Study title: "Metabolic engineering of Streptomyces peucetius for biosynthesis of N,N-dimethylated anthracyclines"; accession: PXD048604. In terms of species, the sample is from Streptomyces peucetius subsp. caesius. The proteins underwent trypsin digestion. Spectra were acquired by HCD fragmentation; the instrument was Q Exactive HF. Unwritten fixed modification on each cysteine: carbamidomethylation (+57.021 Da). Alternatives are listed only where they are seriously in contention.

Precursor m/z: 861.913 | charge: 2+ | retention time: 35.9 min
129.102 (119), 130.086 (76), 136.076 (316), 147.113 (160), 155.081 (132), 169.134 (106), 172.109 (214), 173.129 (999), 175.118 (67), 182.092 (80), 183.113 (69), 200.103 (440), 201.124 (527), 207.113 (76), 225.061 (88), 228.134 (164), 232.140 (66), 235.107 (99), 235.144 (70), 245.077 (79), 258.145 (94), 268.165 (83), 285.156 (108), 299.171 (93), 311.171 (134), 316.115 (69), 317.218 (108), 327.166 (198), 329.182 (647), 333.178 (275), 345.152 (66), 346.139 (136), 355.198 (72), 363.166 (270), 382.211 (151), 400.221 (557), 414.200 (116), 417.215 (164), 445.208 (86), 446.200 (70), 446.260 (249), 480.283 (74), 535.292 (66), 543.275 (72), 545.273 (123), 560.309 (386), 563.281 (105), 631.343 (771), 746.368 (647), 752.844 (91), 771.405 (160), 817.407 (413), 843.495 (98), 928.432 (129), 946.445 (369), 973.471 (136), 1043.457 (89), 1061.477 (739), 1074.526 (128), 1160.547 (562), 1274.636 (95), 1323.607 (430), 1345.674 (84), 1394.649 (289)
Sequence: TVQAYVDEAN(+0.98)ANLGEK (confidence 0.99)
Matched intensity: 83%
Bonds covered: 13 of 15
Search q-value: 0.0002
Neutral mass: 1721.811 Da
Identified fragments:
129.102 119 y1-H2O+
130.086 76 y1-NH3+
136.076 316 imm Y
147.113 160 y1+
155.081 132 unassigned
169.134 106 unassigned
172.109 214 internal-QA-CO
173.129 999 a2+
175.118 67 unassigned
182.092 80 unassigned
183.113 69 b2-H2O+
200.103 440 internal-QA
201.124 527 b2+
207.113 76 internal-AY-CO
225.061 88 unassigned
228.134 164 internal-VQ
232.140 66 unassigned
235.107 99 internal-AY
235.144 70 unassigned
245.077 79 internal-DE
258.145 94 y2-H2O+
268.165 83 unassigned
285.156 108 internal-NLG
299.171 93 internal-VQA
311.171 134 b3-H2O+
316.115 69 internal-DEA
317.218 108 unassigned
327.166 198 unassigned
329.182 647 b3+
333.178 275 y3+
345.152 66 unassigned
346.139 136 unassigned
355.198 72 unassigned
363.166 270 internal-QAY
382.211 151 b4-H2O+
400.221 557 b4+
414.200 116 internal-N(+0.98)ANL
417.215 164 unassigned
445.208 86 unassigned
446.200 70 unassigned
446.260 249 y4+
480.283 74 unassigned
535.292 66 a5+
543.275 72 y5-NH3+
545.273 123 b5-H2O+
560.309 386 y5+
563.281 105 b5+
631.343 771 y6+
746.368 647 y7+
752.844 91 y14-H2O++
771.405 160 unassigned
817.407 413 y8+
843.495 98 unassigned
928.432 129 y9-H2O+
946.445 369 y9+
973.471 136 unassigned
1043.457 89 y10-H2O+
1061.477 739 y10+
1074.526 128 unassigned
1160.547 562 y11+
1274.636 95 unassigned
1323.607 430 y12+
1345.674 84 unassigned
1394.649 289 y13+